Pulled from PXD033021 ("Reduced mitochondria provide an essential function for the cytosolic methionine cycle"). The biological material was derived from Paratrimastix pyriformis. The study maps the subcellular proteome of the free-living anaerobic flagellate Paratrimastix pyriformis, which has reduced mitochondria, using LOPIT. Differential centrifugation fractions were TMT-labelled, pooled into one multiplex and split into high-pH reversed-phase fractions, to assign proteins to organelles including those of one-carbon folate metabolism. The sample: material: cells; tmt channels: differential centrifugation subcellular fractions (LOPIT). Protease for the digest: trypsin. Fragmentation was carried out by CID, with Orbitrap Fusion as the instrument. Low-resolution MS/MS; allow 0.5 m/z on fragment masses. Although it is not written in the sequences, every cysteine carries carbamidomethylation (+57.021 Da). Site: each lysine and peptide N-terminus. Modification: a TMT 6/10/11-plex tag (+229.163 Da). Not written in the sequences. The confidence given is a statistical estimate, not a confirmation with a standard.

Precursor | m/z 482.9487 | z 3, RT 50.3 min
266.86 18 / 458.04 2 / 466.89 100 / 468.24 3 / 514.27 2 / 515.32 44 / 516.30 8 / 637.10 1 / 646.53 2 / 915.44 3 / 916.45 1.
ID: GIDPSTDKR - probable
Modified residues: only the fixed ones
Elemental formula: C56[13C]8H109N15[15N]2O20
Calculated monoisotopic mass: 1445.8244 Da
Bonds covered: 2 of 8
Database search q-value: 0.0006
Protein match: 60S ribosomal protein L10a (PAPYR_5675, A0ABQ8UKK6)
Organism: Paratrimastix pyriformis
Observed mass: 1445.824 Da
Ions assigned: 466.89 y6²⁺; 515.32 b3; 266.86 y2²⁺; 516.30 b3 isotope; 915.44 b7; 916.45 b7 isotope